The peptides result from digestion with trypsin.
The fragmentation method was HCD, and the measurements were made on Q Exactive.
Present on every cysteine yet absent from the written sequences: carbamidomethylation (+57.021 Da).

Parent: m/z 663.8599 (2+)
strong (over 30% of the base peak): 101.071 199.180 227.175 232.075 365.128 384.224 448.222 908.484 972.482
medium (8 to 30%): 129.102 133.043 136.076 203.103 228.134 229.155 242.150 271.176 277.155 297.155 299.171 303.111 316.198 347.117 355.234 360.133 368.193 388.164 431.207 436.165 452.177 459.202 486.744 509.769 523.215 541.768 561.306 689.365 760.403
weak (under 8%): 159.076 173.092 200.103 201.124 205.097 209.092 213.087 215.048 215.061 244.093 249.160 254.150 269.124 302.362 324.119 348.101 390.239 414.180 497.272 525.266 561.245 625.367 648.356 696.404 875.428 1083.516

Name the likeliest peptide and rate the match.
  LLQPDAGALPGM(+15.99)K - 99%

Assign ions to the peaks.
448.22 -> y4, 972.48 -> y10, 101.07 -> imm Q, 199.18 -> a2, 908.48 -> y10-CH4SO, 227.18 -> b2, 384.22 -> y4-CH4SO, 541.77 -> y11-H2O++, 355.23 -> b3, 242.15 -> internal-GAL, 760.40 -> y8, 689.37 -> y7, 486.74 -> y10++, 561.31 -> y5, 129.10 -> y1-H2O, 525.27 -> internal-PDAGAL, 1083.52 -> y11-NH3, 244.09 -> internal-DAG, 200.10 -> internal-AGA, 625.37 -> y7-CH4SO, 875.43 -> y9, 696.40 -> y8-CH4SO